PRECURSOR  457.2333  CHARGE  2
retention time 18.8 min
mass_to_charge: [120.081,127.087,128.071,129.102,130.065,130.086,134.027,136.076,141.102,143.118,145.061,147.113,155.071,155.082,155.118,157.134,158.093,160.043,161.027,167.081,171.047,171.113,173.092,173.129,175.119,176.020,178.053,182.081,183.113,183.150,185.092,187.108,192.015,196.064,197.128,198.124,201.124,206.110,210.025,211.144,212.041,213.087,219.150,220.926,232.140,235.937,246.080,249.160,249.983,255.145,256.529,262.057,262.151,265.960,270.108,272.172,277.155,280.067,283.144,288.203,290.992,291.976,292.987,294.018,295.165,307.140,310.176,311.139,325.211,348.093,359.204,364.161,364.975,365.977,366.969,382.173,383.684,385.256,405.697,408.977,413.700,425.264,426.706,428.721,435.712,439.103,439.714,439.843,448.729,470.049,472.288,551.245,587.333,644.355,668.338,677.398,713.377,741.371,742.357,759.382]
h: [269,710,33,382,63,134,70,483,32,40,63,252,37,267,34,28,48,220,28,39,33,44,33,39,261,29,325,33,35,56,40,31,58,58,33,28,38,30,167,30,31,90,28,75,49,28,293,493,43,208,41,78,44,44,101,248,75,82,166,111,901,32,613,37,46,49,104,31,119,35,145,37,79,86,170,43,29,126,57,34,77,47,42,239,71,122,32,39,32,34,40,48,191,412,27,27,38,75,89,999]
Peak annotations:
175.12,y(1) +R
272.17,y(2) +P
385.26,y(3) +L
587.33,y(5) +MA
644.36,y(6) +G
759.38,y(7) +D
428.72,y(8)++ +P
155.08,b(2) +GP
270.11,b(3) +D
158.09,y(1)-NH3
255.15,y(2)-NH3
741.37,y(7)-H2O
742.36,y(7)-NH3
127.09,a(2)
ID: GPDGMALPR (confidence 99%)
Modified residues: none | Matched intensity: 32% | Bond coverage: 7 of 8 | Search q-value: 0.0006 | Protein match: Major vault protein (MVP, Q14764) | Location: 613-621 | Order taken from the database: M5-A6

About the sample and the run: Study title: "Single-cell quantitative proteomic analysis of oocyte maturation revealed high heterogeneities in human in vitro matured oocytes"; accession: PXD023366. The analysed material came from Homo sapiens. Digestion of the proteins employed trypsin. MS2 spectra: HCD, acquired on Q Exactive HF.